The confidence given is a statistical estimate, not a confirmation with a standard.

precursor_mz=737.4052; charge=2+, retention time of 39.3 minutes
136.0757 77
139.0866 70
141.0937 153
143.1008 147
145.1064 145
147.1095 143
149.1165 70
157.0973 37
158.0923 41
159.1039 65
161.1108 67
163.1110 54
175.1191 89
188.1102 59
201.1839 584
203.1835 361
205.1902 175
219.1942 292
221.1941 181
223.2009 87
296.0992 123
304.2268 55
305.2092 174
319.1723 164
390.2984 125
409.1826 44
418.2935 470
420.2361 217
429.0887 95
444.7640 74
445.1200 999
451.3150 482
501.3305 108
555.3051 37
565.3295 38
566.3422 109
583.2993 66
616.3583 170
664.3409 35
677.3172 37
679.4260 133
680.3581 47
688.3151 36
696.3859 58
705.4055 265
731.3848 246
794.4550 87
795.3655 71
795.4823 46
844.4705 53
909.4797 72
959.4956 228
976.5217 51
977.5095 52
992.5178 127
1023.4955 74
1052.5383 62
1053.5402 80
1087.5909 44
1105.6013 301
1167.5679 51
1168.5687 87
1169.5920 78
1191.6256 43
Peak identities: 451.3150 -> y1 +K[iTRAQ8plex] | 566.3422 -> y2 +D | 679.4260 -> y3 +L | 794.4550 -> y4 +D | 909.4797 -> y5 +D | 418.2935 -> b1 +[iTRAQ8plex]-L | 565.3295 -> b2 +M[Oxidation] | 680.3581 -> b3 +D | 1023.4955 -> b6 +DLD | 992.5178 -> y6-CH4SO | 501.3305 -> b2-CH4SO | 616.3583 -> b3-CH4SO | 731.3848 -> b4-CH4SO | 844.4705 -> b5-CH4SO | 959.4956 -> b6-CH4SO | 390.2984 -> a1 | 705.4055 -> p-CH4SO++ | 305.2092 -> intact tag
Ranking:
#1 [iTRAQ8plex]-LM[Oxidation]DDLDK[iTRAQ8plex] (0.80)
#2 [iTRAQ8plex]-LM[Oxidation]DDIDK[iTRAQ8plex] (0.20)
Mass alone cannot separate the I and L versions.

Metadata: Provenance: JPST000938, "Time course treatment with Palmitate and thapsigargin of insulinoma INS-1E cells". Species: Rattus rattus. The enzyme used for digestion was trypsin. Mass spectrometer LTQ Orbitrap Velos, fragmentation HCD.